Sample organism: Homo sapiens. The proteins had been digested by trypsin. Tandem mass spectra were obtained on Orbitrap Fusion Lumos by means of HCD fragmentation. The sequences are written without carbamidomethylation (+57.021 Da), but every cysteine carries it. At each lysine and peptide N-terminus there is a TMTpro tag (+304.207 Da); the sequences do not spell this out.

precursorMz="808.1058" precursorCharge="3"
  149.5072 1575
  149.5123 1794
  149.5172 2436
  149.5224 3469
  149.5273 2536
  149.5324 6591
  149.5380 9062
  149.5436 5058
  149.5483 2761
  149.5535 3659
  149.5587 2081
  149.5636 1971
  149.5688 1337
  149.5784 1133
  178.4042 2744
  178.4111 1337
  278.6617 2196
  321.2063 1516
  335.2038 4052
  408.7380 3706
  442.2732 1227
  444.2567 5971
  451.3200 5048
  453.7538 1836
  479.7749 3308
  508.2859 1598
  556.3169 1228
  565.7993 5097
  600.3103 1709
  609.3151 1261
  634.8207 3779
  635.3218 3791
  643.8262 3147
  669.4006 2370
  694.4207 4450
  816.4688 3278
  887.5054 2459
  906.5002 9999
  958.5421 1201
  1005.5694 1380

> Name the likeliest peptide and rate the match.
HNLFAAGDSSIVPDGWK [99%]

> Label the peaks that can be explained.
| m/z | ion |
|---|---|
| 906.50 | y5 |
| 444.26 | b5^2 |
| 565.80 | b8^2 |
| 451.32 | y1 |
| 694.42 | y3 |
| 335.20 | b3^2 |
| 408.74 | b4^2 |
| 479.77 | b6^2 |
| 816.47 | b4 |
| 643.83 | b10-H2O^2 |
| 887.51 | b5 |
| 669.40 | b3 |
| 278.66 | b2^2 |
| 453.75 | y5^2 |
| 600.31 | b9-H2O^2 |
| 508.29 | b7^2 |
| 1005.57 | y6 |
| 609.32 | b9^2 |
| 556.32 | b2 |
| 442.27 | b1 |
| 958.54 | b6 |

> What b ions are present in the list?
b1, b2, b3, b4, b5, b6, b7, b8 and b9.

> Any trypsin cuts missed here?
No, none.